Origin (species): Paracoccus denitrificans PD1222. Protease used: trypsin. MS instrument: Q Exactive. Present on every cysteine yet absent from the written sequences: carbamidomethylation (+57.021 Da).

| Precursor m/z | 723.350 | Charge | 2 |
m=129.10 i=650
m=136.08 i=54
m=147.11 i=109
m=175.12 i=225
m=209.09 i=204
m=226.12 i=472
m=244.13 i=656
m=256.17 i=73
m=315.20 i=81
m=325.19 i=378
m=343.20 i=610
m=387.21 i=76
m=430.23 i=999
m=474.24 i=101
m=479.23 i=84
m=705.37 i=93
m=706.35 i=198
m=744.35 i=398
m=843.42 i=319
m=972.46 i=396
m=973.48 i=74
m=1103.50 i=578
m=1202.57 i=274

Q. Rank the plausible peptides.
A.
1. DKVMEVANEPGEK [near certain]

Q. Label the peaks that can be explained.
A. 129.10 y1-H2O, 147.11 y1, 226.12 b2-H2O, 244.13 b2, 315.20 a3, 325.19 b3-H2O, 343.20 b3, 430.23 y4, 474.24 b4, 744.35 y7, 843.42 y8, 972.46 y9, 1103.50 y10, 1202.57 y11

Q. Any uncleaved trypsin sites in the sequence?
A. No cut occurred after K2, so the count is 1.

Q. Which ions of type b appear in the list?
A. b2, b3 and b4.